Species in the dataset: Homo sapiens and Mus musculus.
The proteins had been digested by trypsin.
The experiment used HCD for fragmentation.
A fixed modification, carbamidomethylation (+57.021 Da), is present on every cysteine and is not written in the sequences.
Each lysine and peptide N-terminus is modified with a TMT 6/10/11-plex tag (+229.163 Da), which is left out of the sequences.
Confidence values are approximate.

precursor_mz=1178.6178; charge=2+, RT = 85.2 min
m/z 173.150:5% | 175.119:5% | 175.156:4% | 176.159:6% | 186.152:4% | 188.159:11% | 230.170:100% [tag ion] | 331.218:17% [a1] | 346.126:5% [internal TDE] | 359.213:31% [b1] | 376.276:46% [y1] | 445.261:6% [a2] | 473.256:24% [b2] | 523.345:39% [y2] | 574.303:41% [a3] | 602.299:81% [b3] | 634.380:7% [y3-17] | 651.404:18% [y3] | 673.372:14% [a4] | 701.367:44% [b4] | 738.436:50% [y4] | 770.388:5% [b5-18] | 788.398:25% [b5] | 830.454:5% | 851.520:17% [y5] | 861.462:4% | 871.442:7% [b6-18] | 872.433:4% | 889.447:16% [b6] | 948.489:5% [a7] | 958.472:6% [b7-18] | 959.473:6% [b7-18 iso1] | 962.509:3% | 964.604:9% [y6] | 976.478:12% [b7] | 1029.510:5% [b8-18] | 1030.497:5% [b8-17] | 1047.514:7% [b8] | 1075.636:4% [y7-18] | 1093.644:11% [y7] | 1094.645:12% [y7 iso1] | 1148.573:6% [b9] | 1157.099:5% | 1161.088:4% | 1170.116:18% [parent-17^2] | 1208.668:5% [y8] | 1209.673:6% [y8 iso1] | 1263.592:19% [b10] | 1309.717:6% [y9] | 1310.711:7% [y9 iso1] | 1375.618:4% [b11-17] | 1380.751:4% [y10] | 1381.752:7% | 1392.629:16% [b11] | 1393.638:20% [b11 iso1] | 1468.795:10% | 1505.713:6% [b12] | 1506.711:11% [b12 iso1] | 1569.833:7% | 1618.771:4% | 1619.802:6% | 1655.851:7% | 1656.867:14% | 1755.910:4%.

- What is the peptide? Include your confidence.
  ENEVSTSATDELLSQFK - 99%

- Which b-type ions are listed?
  b1, b2, b3, b4, b5, b6, b7, b8, b9, b10, b11 and b12.

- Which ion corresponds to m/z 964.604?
  Identity of m/z 964.604: y6 - the last 6 residues (LLSQFK), charge 1+.